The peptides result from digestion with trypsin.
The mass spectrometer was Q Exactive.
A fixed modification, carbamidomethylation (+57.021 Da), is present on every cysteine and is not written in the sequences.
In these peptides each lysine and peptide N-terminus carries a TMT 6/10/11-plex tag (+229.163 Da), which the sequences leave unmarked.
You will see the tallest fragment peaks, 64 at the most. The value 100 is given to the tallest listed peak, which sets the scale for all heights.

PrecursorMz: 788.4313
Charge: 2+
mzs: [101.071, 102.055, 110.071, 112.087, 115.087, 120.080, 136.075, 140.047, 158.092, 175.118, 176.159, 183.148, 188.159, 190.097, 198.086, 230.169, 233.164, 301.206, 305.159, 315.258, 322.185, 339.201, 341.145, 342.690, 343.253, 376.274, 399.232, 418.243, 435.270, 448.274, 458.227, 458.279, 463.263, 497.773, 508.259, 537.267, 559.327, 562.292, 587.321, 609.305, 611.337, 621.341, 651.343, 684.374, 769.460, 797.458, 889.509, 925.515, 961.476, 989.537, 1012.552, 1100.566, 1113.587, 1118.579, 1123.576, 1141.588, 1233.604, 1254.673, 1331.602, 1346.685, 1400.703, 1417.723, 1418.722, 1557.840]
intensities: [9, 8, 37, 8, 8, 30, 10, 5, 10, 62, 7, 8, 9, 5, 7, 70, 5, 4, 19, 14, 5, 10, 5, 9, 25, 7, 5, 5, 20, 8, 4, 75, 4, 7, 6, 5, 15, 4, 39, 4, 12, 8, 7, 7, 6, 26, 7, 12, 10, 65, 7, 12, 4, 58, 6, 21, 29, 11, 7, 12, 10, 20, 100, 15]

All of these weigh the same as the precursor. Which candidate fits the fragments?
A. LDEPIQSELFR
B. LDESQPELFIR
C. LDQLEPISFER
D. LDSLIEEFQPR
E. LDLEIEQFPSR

Answer: A
The matched b and y ions number 16 for A, 10 for B, 7 for C, 5 for D and 5 for E.

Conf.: 0.99
Labelled peaks: 101.071 = immonium Q | 102.055 = immonium E | 112.087 = immonium R-NH3 | 120.080 = immonium F | 158.092 = y1-NH3 | 175.118 = y1 | 230.169 = cleaved tag | 305.159 = y2-NH3 | 315.258 = a1 | 322.185 = y2 | 339.201 = internal PIQ | 343.253 = b1 | 418.243 = y3-NH3 | 435.270 = y3 | 458.279 = b2 | 559.327 = a3 | 587.321 = b3 | 651.343 = y5 | 684.374 = b4 | 769.460 = a5 | 797.458 = b5 | 925.515 = b6 | 989.537 = y8 | 1012.552 = b7 | 1100.566 = y9-H2O | 1113.587 = a8 | 1118.579 = y9 | 1123.576 = b8-H2O | 1141.588 = b8 | 1233.604 = y10 | 1254.673 = b9